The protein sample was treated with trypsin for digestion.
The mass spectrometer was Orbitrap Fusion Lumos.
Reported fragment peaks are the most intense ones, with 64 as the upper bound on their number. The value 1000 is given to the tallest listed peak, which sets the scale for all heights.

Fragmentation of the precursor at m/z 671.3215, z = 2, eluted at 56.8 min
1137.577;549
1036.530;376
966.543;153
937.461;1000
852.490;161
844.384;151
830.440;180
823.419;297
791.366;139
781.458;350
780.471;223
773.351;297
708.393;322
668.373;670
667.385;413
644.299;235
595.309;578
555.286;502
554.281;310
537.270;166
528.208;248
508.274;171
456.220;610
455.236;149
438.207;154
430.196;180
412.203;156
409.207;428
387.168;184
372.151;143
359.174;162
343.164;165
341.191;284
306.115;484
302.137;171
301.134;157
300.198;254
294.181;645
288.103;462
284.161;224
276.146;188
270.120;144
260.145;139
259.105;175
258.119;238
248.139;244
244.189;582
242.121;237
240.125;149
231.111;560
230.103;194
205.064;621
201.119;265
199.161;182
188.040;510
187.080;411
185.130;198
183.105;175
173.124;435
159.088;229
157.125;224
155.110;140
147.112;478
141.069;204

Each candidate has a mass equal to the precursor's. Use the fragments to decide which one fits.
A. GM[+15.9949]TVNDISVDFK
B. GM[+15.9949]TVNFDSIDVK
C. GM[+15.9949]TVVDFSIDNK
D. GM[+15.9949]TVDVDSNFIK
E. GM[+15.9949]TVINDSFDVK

GM[+15.9949]TVNDISVDFK (A).

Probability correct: 99%
Marked peaks:
147.112,y1
205.064,b2
288.103,b3-H2O
294.181,y2
302.137,int(SVD)
306.115,b3
343.164,int(NDI)
387.168,b4-H2O
409.207,y3
430.196,int(TVND)
508.274,y4
595.309,y5
708.393,y6
823.419,y7
937.461,y8
1036.530,y9
1137.577,y10
Probably co-isolated: QFEGTVEAGENAIIVNGHK (3+, m/z 671.67): y3 341.191, y4 455.236, y6 667.385, y7 780.471